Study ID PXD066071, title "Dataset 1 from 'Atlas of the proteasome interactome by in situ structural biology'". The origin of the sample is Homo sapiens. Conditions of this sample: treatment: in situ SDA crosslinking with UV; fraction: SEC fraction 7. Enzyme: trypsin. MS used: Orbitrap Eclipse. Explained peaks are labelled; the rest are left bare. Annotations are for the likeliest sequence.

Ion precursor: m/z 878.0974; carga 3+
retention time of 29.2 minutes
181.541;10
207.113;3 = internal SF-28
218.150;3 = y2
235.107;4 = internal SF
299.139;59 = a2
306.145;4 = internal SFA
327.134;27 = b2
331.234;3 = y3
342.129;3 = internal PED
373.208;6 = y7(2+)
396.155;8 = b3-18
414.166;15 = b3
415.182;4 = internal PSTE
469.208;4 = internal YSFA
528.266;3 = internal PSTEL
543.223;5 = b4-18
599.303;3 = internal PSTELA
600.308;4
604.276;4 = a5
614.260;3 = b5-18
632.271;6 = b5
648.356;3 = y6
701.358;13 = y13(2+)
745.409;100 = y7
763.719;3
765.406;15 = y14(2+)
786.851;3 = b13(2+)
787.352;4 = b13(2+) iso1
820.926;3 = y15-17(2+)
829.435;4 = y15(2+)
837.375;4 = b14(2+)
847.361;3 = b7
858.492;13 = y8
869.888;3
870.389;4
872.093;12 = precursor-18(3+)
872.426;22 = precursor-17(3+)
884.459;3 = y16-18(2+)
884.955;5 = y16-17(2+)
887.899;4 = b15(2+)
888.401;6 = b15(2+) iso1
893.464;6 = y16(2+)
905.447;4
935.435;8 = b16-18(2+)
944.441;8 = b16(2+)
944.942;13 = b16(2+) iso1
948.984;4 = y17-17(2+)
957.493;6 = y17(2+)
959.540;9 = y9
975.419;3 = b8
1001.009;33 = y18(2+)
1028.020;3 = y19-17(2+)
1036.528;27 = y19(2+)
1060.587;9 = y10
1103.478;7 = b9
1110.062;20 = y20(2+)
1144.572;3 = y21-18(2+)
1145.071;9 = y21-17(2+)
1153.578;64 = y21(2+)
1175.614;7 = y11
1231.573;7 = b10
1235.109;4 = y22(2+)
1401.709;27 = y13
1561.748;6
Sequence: YYSFASQQQKPEDTTIPSTELAK (99%)
Mods: none | Calculated monoisotopic mass: 2631.2704 Da | Mass error: -0.0 ppm | Share of listed intensity explained: 95% | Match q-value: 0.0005 | Protein's organism: Homo sapiens | Specificity: one end was not made by the enzyme